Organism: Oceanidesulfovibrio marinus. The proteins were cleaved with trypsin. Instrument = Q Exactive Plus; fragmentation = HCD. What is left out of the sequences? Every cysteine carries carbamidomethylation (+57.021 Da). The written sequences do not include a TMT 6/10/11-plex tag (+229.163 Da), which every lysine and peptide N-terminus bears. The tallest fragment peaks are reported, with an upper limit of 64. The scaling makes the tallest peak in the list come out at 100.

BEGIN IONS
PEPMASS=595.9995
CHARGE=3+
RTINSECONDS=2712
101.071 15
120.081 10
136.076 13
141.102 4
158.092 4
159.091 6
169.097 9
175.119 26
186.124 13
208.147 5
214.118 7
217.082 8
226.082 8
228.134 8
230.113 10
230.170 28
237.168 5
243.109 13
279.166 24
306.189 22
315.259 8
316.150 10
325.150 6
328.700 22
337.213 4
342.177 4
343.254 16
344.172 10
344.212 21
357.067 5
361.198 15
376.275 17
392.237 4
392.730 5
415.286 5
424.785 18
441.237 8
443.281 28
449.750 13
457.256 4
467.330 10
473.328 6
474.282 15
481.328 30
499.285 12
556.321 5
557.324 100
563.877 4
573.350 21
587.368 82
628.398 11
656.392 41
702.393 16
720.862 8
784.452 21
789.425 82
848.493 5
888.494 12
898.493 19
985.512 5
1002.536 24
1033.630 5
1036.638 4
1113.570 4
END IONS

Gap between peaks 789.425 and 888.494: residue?
Measured gap 99.069 versus residue mass 99.068: a match to valine (V).

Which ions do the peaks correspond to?
y1 = 175.119; y2 = 361.198; y3 = 474.282; y4 = 573.350; y5 = 702.393; y6 = 789.425; y7 = 888.494; y8 = 1002.536; b1 = 344.212; b2 = 443.281; b3 = 557.324; b4 = 656.392; b5 = 784.452; b6 = 898.493; y1-NH3 = 158.092; y2-NH3 = 344.172; y3-NH3 = 457.256; y4-NH3 = 556.321; y8-NH3 = 985.512; y9-NH3 = 1113.570; a2 = 415.286; a4 = 628.398; int VN-CO = 186.124; int VN = 214.118; int SE = 217.082; int VQ = 228.134; int QN = 243.109; int VSE = 316.150; int NVQ = 342.177; immonium Q = 101.071; immonium W = 159.091; intact tag = 230.170

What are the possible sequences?
NVNVQNVSEVLWR
Probability: 99%